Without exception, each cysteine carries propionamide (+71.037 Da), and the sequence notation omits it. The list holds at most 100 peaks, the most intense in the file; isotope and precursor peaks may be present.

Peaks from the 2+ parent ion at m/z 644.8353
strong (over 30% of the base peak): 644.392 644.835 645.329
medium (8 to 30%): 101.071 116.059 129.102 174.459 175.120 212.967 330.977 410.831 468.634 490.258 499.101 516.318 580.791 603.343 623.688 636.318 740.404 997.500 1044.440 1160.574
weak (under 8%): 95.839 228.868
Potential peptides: {"KYEQHEVLSR": "99%"}
Modified residues: none; Molecular formula: C56H89N17O18; Error: -0.9 ppm; Intensity explained: 45%; Cleavages seen: 5 of 9; Source protein: Drebrin-like protein (DBNL, A6H7G2); Protein positions: 236-245; Precursor neutral mass: 1287.656 Da
Labelled peaks: 101.071 -> imm. Q, 175.120 -> y1, 490.258 -> y8-H2O++, 580.791 -> y9++, 603.343 -> y5, 636.318 -> precursor-NH3++, 644.835 -> precursor++, 740.404 -> y6, 997.500 -> y8, 1160.574 -> y9

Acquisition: Taxonomy: Bos taurus. The sample: strain: German Holstein; material: kidney cortex and medulla; medium: total mixed ration, 15% crude protein. The peptides come from proteins digested with trypsin. Data were collected on Q Exactive HF.